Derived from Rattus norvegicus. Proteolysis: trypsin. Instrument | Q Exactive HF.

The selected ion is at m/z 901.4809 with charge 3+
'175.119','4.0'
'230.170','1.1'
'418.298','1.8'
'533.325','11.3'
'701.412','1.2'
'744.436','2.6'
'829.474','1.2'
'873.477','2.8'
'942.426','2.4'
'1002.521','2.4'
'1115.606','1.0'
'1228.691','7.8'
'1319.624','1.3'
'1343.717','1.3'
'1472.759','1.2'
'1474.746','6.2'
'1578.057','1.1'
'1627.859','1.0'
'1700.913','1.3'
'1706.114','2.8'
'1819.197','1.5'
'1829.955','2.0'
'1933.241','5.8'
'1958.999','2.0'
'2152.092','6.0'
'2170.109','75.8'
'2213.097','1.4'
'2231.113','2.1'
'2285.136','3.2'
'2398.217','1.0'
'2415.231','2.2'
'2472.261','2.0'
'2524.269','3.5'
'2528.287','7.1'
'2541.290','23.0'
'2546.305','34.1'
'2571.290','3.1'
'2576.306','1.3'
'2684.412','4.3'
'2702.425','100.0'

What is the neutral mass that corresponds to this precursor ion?
Subtract 1.00728 from the m/z and multiply the result by 3: 2701.421 Da.

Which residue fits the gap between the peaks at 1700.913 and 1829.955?
Observed difference: 129.042. Matching residue: glutamate (E). Residue mass: 129.043.

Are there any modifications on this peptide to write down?
Yes, a TMTpro tag on the N-terminus and deamidation on N11.

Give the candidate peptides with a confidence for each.
(tmtpro)-LDPAQSASREN(deam)LLEEQGSIALR
ID confidence: 99%
Could also be: none found

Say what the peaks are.
y1 = 175.12 | y7 = 744.44 | y8 = 873.48 | y9 = 1002.52 | y10 = 1115.61 | y11 = 1228.69 | y12 = 1343.72 | y13 = 1472.76 | y20 = 2170.11 | y21 = 2285.14 | b1 = 418.30 | b2 = 533.33 | b4 = 701.41 | b5 = 829.47 | b11 = 1474.75 | b13 = 1700.91 | b14 = 1829.96 | b15 = 1959.00 | b18 = 2231.11 | b20 = 2415.23 | y20-H2O = 2152.09 | b18-H2O = 2213.10 | b20-NH3 = 2398.22 | p = 2702.43

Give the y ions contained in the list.
y1, y7, y8, y9, y10, y11, y12, y13, y20 and y21.